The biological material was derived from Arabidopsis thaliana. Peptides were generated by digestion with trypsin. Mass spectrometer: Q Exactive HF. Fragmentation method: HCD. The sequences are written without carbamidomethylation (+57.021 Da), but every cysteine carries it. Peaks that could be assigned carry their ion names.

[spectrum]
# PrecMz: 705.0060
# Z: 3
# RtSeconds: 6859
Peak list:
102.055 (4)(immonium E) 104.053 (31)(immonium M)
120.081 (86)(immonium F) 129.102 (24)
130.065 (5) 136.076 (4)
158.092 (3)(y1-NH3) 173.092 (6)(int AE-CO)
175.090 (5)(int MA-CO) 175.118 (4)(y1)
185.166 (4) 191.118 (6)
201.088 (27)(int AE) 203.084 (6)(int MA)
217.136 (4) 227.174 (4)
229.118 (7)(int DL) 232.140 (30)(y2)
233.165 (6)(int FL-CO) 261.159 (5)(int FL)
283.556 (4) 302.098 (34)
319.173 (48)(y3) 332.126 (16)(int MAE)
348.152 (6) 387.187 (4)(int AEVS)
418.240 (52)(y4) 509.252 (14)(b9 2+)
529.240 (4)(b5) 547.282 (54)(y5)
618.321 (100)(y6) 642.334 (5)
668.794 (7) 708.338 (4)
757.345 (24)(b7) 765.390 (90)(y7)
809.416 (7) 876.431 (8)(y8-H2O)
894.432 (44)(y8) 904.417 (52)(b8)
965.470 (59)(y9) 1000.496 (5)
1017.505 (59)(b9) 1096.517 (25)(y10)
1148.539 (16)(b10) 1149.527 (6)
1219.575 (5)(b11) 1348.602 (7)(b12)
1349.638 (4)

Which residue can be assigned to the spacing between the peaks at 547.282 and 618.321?
The residue matching the gap of 71.039 is alanine (A), residue mass 71.037.

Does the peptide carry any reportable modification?
None to report.

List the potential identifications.
KNNGDLDFLMAEFAEVSGR, probability 0.99

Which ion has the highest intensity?
The ion observed at m/z 618.321 is y6. It represents the last 6 residues (AEVSGR), charge 1+.